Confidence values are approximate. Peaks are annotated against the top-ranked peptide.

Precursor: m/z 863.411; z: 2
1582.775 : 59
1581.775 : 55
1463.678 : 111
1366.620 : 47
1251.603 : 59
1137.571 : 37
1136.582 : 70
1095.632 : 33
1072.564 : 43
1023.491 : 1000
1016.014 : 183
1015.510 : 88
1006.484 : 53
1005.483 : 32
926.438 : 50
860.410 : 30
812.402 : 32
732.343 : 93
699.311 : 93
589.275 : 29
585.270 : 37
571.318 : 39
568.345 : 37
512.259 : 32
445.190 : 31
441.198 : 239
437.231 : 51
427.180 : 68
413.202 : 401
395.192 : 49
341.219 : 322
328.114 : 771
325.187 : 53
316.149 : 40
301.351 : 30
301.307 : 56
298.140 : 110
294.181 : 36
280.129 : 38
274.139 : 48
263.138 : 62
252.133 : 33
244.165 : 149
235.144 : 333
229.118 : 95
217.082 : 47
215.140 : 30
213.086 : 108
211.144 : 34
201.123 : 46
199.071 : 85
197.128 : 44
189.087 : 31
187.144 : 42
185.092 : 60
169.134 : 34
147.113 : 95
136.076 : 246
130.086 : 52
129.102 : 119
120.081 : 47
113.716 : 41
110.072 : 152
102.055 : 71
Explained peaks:
y1 +K	147.113
y2 +F	294.181
y5 +STC	585.270
y6 +N	699.311
y7 +I	812.402
y8 +N	926.438
y9 +P	1023.491
y10 +I	1136.582
y11 +D	1251.603
y12 +D	1366.620
y13 +P	1463.678
y13++	732.343
b2 +YV	263.138
y1-H2O	129.102
y1-NH3	130.086
y9-H2O	1005.483
a2	235.144
int IPN	325.187
int PDD	328.114
int VPDD	427.180
int PDDI	441.198
imm(F)	120.081
imm(Y)	136.076
Shortlist:
* YVPDDIPNINSTCFK (prob. 0.99)
Molecular formula: C77H116N18O25S
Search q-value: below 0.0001
From protein: Afadin (Afdn, Q9QZQ1)
Position in protein: 858-872
Precursor neutral mass: 1724.807 Da

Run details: The analysed material came from Mus musculus. Sample details: strain: C57BL/10J; extract: SDS lysate, MED FASP LysC and trypsin digest. Proteolysis was carried out with trypsin. Instrument = Q Exactive HF; fragmentation = HCD.